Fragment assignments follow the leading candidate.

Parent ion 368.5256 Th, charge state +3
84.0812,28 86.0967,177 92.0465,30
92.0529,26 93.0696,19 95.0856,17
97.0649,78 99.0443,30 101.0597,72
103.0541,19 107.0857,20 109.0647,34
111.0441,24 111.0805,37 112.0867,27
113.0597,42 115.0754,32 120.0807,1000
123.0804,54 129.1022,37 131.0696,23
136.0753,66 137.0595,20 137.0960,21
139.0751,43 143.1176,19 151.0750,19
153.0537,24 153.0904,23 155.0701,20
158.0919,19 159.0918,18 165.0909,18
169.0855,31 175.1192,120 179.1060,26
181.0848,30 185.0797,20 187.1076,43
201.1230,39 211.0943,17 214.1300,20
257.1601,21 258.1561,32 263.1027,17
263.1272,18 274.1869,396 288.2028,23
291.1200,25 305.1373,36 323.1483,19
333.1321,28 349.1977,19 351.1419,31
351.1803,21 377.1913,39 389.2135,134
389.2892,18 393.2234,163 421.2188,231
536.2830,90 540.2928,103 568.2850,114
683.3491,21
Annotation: immonium F = 120.0807, y2 = 274.1869, b3 = 421.2188, a3 = 393.2234, y3 = 389.2135, y1 = 175.1192, b4 = 568.2850, a4 = 540.2928, y4 = 536.2830, immonium Y = 136.0753, b2 = 258.1561, immonium R-NH3 = 112.0867, y5 = 683.3491, y2-NH3 = 257.1601, y1-NH3 = 158.0919, internal-FD = 263.1027
Plausible peptides:
* RTYFFDVR (very high)
Modified residues: none
Theoretical neutral mass: 1102.5560 Da
Backbone bonds with an ion: 6 of 7
Observed mass: 1102.555 Da
Residues whose order the peaks leave open: R1-T2

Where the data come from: Experimental condition: organism: bacterioplankton community (unclassified bacteria); material: seawater, 0.2-3 µm filter fraction (free-living bacteria); setting: coastal North Sea, 1 m depth, spring phytoplankton bloom; time: sampling day 7; time of day: 9 pm (late); fraction: gel slice 19. Protease: trypsin. The instrument in this experiment was Q Exactive; ions were fragmented by HCD.